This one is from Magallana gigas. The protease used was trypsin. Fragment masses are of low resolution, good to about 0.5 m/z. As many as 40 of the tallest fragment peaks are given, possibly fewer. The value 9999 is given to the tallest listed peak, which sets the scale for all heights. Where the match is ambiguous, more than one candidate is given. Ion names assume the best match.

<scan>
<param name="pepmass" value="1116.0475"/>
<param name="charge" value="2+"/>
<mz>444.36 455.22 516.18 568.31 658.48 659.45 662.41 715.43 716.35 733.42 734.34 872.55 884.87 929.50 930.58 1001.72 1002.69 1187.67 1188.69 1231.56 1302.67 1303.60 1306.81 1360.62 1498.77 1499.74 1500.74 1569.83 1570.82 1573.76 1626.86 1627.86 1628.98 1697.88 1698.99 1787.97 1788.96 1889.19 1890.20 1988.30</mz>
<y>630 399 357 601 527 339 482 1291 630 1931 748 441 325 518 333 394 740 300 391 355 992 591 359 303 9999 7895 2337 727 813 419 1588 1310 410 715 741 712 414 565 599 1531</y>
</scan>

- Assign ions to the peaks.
  1498.77 [y13+] | 1499.74 [y13+ isotope] | 733.42 [b8+] | 1626.86 [y15+] | 1627.86 [y15+ isotope] | 715.43 [b8-H2O+] | 1302.67 [y11+] | 1570.82 [y14+ isotope] | 734.34 [b8+ isotope] | 1698.99 [y16+ isotope] | 1569.83 [y14+] | 1697.88 [y16+] | 1787.97 [b17+] | 444.36 [y4+] | 1303.60 [y11+ isotope] | 658.48 [y6+] | 929.50 [b10+] | 662.41 [b7+] | 872.55 [y8+] | 1573.76 [b15+] | 1788.96 [b17+ isotope] | 1001.72 [y9+] | 516.18 [b5-H2O+] | 930.58 [b10+ isotope] | 1187.67 [y10+]

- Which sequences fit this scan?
  DIFSAAGAPVDWEDVDVTPVK
Est. probability: 99%

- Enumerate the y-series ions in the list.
  y4, y6, y8, y9, y10, y11, y13, y14, y15 and y16.

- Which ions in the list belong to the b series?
  b7, b8, b10, b15 and b17.

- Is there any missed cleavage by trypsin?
  Zero missed sites.

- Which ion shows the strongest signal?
  Ion: y13+. m/z: 1498.77. Corresponds to the last 13 residues (PVDWEDVDVTPVK), charge 1+.